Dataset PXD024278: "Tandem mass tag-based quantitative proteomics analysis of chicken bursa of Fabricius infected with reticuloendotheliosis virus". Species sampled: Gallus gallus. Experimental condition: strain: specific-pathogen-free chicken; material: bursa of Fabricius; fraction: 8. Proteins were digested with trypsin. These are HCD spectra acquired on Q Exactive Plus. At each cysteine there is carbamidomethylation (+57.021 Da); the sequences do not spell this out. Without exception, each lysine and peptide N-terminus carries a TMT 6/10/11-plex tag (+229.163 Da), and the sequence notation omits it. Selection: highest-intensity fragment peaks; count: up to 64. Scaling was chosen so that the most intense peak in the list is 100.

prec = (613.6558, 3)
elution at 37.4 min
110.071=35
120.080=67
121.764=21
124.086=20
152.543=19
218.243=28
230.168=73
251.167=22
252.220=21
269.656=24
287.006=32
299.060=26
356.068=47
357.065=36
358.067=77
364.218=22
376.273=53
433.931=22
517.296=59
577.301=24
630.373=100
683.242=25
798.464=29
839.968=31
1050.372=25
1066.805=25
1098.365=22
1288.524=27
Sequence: MVGLPAAFDMMLTGR, probability 90%
PTMs: only the fixed ones; Bond coverage: 4 of 14; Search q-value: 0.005; Residues whose order the peaks leave open: M1-G3, P5-A6, A7-M10, M11-R15
Annotation:
  120.080 Imm-F
  230.168 tag ion
  517.296 b3
  577.301 y5
  630.373 b4
  798.464 b6